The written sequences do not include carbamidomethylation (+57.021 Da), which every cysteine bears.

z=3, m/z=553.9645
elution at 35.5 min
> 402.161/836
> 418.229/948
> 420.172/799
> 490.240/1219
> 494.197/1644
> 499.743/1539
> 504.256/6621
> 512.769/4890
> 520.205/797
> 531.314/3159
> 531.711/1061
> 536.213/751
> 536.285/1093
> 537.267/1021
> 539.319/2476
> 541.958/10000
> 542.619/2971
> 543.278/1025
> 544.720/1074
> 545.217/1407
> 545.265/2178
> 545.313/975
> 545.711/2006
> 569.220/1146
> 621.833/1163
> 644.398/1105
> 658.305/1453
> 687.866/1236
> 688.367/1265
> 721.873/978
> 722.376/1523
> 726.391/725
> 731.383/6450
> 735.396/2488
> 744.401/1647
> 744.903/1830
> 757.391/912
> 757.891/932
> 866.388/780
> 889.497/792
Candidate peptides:
1. TAATPSEIGSTLIEAAK (confidence 90%)
PTMs: none
Theoretical neutral mass: 1658.8727 Da
Error: -0.6 ppm
Explained intensity: 17%
Bond coverage: 6 of 16
Protein: Succinate--CoA ligase [ADP-forming] subunit alpha (sucD, P66866)
Position in protein: 273-289
Taxon: Staphylococcus aureus
Observed mass: 1658.872 Da
Stretches of unproven order: T1-A2, A3-E7, G9-T11, E14-K17
Interpreted peaks: y4 at 418.23, y5 at 531.31, y6 at 644.40, b7 at 658.31, y15-H2O++ at 735.40, y15++ at 744.40, y15++ isotope at 744.90, y9 at 889.50

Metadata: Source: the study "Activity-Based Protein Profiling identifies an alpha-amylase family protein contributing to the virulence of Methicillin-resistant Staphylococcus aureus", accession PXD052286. Taxon: Staphylococcus aureus. Sample conditions: strain: USA300 JE2; material: cells; medium: tryptic soy agar with 100 mM MgCl2; time: 24 h growth; extract: streptavidin enrichment of probe-labelled proteins. Digestion protease: trypsin. MS instrument: LTQ Orbitrap | fragmentation: CID.